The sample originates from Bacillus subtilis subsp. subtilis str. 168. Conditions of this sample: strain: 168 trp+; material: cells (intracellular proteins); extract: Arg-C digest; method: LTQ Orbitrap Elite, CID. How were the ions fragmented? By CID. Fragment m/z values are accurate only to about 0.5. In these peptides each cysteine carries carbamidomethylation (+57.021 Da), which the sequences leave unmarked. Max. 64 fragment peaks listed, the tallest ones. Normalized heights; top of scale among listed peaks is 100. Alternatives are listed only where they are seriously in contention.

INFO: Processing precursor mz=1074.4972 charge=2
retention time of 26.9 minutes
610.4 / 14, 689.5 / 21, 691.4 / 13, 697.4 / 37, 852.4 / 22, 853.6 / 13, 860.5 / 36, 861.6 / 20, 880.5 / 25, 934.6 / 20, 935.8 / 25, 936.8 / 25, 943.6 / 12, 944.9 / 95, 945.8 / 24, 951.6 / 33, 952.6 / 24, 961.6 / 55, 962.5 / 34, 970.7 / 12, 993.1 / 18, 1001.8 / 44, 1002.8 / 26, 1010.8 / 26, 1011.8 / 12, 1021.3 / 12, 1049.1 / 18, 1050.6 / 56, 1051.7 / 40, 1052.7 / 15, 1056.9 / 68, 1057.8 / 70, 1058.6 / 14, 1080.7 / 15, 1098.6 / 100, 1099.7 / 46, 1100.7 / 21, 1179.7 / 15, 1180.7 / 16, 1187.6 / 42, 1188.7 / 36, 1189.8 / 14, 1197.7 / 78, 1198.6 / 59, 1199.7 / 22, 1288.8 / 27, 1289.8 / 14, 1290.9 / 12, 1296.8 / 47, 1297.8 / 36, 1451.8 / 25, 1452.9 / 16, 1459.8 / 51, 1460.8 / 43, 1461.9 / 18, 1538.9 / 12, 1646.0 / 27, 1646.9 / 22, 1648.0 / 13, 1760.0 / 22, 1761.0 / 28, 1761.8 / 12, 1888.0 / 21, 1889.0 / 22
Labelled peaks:
y5	610.4
y6	697.4
y7	860.5
y8	961.6
y9	1098.6
y10	1197.7
y11	1296.8
y12	1459.8
y13	1646.0
y14	1760.0
b5	689.5
b6	852.4
b7	951.6
b8	1050.6
b9	1187.6
b10	1288.8
b11	1451.8
b12	1538.9
b16^2	1001.8
y8-18	943.6
y10-18	1179.7
y10-17	1180.7
b7-17	934.6
y15^2 or b15^2	944.9
b15 or y15	1888.0
b6 M+1	853.6
y7 M+1	861.6
b7 M+1	952.6
y8 M+1	962.5
b8 M+1	1051.7
y9 M+1	1099.7
b9 M+1	1188.7
y10 M+1	1198.6
b10 M+1	1289.8
y11 M+1	1297.8
b11 M+1	1452.9
y12 M+1	1460.8
y13 M+1	1646.9
y14 M+1	1761.0
Interpretation: MEKNWYVVHTYSGYENK - almost certain
Modifications: none
Calculated mass: 2146.9782 Da
Precursor error: +0.8 ppm
Matched intensity: 71%
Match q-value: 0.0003
Source protein: Transcription termination/antitermination protein NusG (nusG, Q06795)
Position in protein: 1-17
Protein's organism: Bacillus subtilis